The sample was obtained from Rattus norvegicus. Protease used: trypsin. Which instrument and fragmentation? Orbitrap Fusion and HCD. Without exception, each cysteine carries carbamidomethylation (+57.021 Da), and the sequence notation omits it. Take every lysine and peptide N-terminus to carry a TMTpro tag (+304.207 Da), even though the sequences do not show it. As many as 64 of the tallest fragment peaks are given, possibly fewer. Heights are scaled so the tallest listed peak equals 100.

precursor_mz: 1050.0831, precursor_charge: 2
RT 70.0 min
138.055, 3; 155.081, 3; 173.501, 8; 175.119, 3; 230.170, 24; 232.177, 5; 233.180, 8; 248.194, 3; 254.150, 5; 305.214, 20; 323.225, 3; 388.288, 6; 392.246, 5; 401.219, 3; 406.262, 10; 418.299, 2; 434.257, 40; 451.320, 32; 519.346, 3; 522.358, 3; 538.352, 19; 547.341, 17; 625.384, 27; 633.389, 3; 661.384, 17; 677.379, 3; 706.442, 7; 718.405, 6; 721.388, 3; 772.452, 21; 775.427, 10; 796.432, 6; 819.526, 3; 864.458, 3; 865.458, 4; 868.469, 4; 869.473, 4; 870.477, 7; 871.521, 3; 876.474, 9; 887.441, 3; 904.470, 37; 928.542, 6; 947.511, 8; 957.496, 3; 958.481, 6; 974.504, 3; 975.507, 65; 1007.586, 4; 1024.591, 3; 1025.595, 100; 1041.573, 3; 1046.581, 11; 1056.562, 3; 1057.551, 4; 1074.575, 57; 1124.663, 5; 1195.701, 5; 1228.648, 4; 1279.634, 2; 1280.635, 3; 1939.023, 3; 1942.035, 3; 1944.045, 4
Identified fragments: 155.081 (int. PG), 254.150 (int. VPG), 305.214 (cleaved tag), 401.219 (int. PGVF), 406.262 (a1+), 434.257 (b1+), 451.320 (y1+), 519.346 (a2+), 538.352 (y2+), 547.341 (b2+), 625.384 (y3+), 633.389 (a3+), 661.384 (b3+), 718.405 (b4+), 772.452 (y4+), 775.427 (b5+), 871.521 (y5+), 876.474 (a6+), 887.441 (b6-NH3+), 904.470 (b6+), 928.542 (y6+), 947.511 (a7+), 957.496 (b7-H2O+), 958.481 (b7-NH3+), 975.507 (b7+), 1007.586 (y7-H2O+), 1025.595 (y7+), 1041.573 (precursor-NH3++), 1046.581 (a8+), 1056.562 (b8-H2O+), 1057.551 (b8-NH3+), 1074.575 (b8+), 1124.663 (y8+), 1195.701 (y9+), 1228.648 (b10+)
Proposed peptide: ELNGGEAVPGVFSSK, probability 99%
Modified residues: only the fixed ones
Formula: C81[13C]14H153N19[15N]4O29
Calculated monoisotopic mass: 2098.1556 Da
Precursor mass error: -1.9 ppm
Intensity explained: 81%
Stretches of unproven order: none